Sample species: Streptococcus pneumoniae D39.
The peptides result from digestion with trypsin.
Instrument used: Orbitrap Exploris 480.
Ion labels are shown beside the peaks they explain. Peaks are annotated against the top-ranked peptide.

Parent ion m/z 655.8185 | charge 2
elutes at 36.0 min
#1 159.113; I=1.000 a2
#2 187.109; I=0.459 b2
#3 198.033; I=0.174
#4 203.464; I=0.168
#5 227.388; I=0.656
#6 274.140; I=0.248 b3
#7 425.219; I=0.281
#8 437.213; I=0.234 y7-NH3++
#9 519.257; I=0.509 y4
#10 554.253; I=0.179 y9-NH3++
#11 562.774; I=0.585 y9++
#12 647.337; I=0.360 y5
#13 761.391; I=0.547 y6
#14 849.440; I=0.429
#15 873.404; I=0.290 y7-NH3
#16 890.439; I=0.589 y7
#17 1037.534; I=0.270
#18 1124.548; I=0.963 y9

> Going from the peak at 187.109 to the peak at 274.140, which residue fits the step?
The gap equals 87.031 and corresponds to serine (S), which has a residue mass of 87.032.

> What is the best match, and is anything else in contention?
{"SVSFENKETNR": 0.99}

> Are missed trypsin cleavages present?
After K7; 1 in total.

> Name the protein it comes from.
Trigger factor (tig, Q04M73), residues 2 to 12.

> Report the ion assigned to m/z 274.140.
That peak, m/z 274.140, is b3: the first 3 residues (SVS), charge 1+.